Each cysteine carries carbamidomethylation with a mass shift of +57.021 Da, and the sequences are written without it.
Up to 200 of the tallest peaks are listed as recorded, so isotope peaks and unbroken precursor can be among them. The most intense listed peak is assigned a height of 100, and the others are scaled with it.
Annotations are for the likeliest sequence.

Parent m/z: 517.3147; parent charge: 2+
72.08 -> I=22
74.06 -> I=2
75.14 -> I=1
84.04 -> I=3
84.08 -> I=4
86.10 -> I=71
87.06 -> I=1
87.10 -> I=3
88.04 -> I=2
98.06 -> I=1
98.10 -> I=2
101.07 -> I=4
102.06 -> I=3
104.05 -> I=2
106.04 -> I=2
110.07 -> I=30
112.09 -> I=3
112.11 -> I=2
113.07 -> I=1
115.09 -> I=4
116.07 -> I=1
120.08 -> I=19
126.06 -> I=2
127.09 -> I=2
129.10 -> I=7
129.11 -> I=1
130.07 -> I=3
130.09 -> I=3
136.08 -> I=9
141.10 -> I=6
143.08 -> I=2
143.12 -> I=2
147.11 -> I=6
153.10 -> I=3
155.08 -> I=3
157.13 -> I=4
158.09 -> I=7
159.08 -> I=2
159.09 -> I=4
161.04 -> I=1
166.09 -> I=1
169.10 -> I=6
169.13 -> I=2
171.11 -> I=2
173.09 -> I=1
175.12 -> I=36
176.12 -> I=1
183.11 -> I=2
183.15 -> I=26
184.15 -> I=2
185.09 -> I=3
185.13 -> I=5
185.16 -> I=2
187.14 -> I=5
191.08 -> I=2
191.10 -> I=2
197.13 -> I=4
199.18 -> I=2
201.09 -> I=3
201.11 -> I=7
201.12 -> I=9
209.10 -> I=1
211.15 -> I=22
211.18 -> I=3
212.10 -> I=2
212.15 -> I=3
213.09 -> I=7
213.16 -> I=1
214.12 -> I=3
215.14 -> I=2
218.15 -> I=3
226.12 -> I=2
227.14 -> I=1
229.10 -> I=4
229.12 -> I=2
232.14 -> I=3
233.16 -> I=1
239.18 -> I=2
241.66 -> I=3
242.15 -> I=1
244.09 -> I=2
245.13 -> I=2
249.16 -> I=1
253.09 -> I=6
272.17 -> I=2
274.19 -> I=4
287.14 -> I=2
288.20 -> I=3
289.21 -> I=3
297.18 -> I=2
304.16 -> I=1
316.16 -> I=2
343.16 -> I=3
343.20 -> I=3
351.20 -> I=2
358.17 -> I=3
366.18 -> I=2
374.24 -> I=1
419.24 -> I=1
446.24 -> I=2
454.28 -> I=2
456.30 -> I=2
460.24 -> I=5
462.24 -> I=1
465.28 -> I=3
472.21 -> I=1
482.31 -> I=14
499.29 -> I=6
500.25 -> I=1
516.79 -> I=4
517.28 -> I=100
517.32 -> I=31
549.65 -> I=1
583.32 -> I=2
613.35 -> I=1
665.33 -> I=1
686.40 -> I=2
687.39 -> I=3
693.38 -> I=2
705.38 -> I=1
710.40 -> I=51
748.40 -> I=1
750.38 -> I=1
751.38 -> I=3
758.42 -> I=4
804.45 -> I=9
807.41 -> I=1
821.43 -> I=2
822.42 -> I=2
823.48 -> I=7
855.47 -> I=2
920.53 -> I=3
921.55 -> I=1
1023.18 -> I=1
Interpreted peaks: 86.10 -> Imm-L/I, 87.10 -> Imm-L/I iso1, 104.05 -> Imm-M, 112.09 -> Imm-R-NH3, 158.09 -> y1-NH3, 175.12 -> y1, 176.12 -> y1 iso1, 183.15 -> a2, 184.15 -> a2 iso1, 201.11 -> PM-CO internal, 211.15 -> b2, 212.15 -> b2 iso1, 229.10 -> PM internal, 241.66 -> y4²⁺, 288.20 -> y2, 465.28 -> y4-NH3, 482.31 -> y4, 613.35 -> y5, 693.38 -> y6-NH3, 710.40 -> y6, 823.48 -> y7
Putative IDs: {"IPLPMPPLR": "98%"}
Chemical formula: C49H84N12O10S
Cleavages seen: 6 of 8
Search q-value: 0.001
Source protein: Gluconolactonase (gnl, A0ABY3ZBW0)
Protein positions: 10-18
Protein's organism: Streptomyces rimosus

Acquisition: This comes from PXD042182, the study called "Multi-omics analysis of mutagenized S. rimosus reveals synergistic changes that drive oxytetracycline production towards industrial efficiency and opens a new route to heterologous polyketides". The biological material was derived from Streptomyces rimosus subsp. rimosus. Recorded for this sample: material: cells. Enzymatic digestion was performed using trypsin. Recorded on Q Exactive HF. Where isotope peaks gave a fragment's charge, it was converted to its singly charged m/z.